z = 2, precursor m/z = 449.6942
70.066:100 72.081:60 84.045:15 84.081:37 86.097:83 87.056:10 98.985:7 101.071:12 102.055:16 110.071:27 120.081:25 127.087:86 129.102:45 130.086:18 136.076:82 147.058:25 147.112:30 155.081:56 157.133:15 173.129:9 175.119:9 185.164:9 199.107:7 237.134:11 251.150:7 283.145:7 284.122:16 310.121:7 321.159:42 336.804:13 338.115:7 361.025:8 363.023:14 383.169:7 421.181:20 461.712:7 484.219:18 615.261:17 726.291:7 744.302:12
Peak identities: y1 at 147.112; y2 at 321.159; y3 at 484.219; y4 at 615.261; y5 at 744.302; y6 2+ at 421.181; b2 at 155.081; b3 at 284.122; y1-H2O at 129.102; y1-NH3 at 130.086; y5-H2O at 726.291; a2 at 127.087; int(YC[Propionamide]-CO) at 310.121; int(YC[Propionamide]) at 338.115; immonium P at 70.066; immonium E-H2O at 84.045; immonium K-NH3 at 84.081; immonium E at 102.055; immonium Y at 136.076
What it could be:
1. GPEMYC[Propionamide]K, probability 99%
PTMs: propionamide on C6; Elemental formula: C38H59N9O12S2; Theoretical neutral mass: 897.3725 Da; Explained intensity: 63%; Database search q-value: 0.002; Protein: Laminin subunit alpha-2 (LAMA2, P24043); Location: 62-68; Organism: Homo sapiens

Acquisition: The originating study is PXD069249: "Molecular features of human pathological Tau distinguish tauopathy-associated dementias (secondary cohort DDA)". Organism: Homo sapiens. The sample: material: brain tissue, Brodmann area 39; extract: sarkosyl-insoluble fraction; clinical group: Pick's disease. For digestion, trypsin was used. Acquisition details: instrument Q Exactive HF, fragmentation HCD.